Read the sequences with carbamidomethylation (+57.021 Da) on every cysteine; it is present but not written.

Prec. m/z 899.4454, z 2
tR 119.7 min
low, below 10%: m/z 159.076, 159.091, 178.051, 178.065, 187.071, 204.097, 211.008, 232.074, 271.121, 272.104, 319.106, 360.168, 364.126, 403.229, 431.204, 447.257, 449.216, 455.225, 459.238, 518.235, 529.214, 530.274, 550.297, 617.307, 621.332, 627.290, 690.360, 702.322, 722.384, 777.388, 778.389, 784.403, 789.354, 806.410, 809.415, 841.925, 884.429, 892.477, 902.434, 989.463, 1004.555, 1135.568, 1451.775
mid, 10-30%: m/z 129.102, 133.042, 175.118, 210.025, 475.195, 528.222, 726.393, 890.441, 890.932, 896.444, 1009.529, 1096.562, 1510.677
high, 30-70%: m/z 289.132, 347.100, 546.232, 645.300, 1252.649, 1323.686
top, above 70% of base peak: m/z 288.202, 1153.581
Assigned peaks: {"133.042": "immonium C(cam)", "159.076": "a2", "175.118": "y1", "187.071": "b2", "232.074": "int AC", "288.202": "y2", "289.132": "int CK", "319.106": "a3", "347.100": "b3", "360.168": "int ACK", "403.229": "y3", "431.204": "int ACKA", "459.238": "int CKAV", "475.195": "b4", "518.235": "a5", "528.222": "b5-H2O", "546.232": "b5", "550.297": "y4", "617.307": "a6", "621.332": "y5", "627.290": "b6-H2O", "645.300": "b6", "702.322": "b7", "722.384": "y6", "726.393": "y14²⁺", "789.354": "b8", "806.410": "y15²⁺", "809.415": "y7", "841.925": "y16²⁺", "884.429": "b9-H2O", "890.441": "precursor-H2O²⁺", "890.932": "precursor-NH3²⁺", "896.444": "y8", "902.434": "b9", "989.463": "b10", "1009.529": "y9", "1096.562": "y10", "1135.568": "y11-H2O", "1153.581": "y11", "1252.649": "y12", "1323.686": "y13", "1451.775": "y14", "1510.677": "b15"}
Proposed sequence: N(+0.98)ACKAVGSISSTAFDIR (prob. 99%)
Modifications: deamidation on N1; Formula: C75H124N22O27S; Calculated monoisotopic mass: 1796.8727 Da; Error: +2.0 ppm; Bond coverage: 16 of 16; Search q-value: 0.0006; Precursor neutral mass: 1796.876 Da

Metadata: The study's record names Homo sapiens and Mus musculus. The proteins underwent trypsin digestion. These spectra were measured on Q Exactive.